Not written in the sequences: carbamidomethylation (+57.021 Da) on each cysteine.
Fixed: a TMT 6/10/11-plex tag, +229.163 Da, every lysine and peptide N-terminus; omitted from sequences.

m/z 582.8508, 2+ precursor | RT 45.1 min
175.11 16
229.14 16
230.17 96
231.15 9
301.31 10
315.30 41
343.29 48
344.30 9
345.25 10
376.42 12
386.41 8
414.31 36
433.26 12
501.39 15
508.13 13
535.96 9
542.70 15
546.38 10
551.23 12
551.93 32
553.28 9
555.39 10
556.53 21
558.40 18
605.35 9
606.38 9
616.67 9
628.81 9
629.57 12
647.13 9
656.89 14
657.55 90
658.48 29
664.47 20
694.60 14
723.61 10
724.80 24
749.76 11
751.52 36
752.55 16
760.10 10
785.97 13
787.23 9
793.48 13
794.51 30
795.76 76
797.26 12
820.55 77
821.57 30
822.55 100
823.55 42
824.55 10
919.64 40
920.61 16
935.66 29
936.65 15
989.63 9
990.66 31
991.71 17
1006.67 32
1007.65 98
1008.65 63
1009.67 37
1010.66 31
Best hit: IASGVYVAR
Estimated confidence: confident, 99%
Modifications: only the fixed ones
Elemental formula: C50[13C]4H90N13[15N]O14
Monoisotopic mass: 1163.6865 Da
Explained intensity: 45%
Bond coverage: 8 of 8
Protein: Nucleoside-diphosphate kinase (PCAL00307_LOCUS11631, A0A7S3ZWT6)
Protein positions: 155-163
Taxon: Pelagomonas calceolata
Precursor neutral mass: 1163.687 Da
Residues the ladder does not order: none
Ion assignments: 175.11 y1, 315.30 a1, 343.29 b1, 345.25 y3, 376.42 y7^2, 386.41 a2, 414.31 b2, 501.39 b3, 558.40 b4, 657.55 b5, 658.48 b5 iso1, 664.47 y6, 751.52 y7, 752.55 y7 iso1, 820.55 b6, 821.57 b6 iso1, 822.55 y8, 823.55 y8 iso1, 919.64 b7, 920.61 b7 iso1, 990.66 b8, 991.71 b8 iso1

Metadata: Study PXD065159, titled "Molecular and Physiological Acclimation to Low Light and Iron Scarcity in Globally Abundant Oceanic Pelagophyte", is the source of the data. Organism(s): Pelagomonas calceolata. Conditions of this sample: strain: CCMP1756; material: cells; medium: Aquil synthetic seawater; mixed conditions: iron replete, deplete and resupply at high and low light, day and night, plus pooled reference; fraction: 4. Digest: trypsin. Mass spectrometer LTQ Orbitrap Velos, fragmentation CID. Fragment tolerance: 0.5 m/z.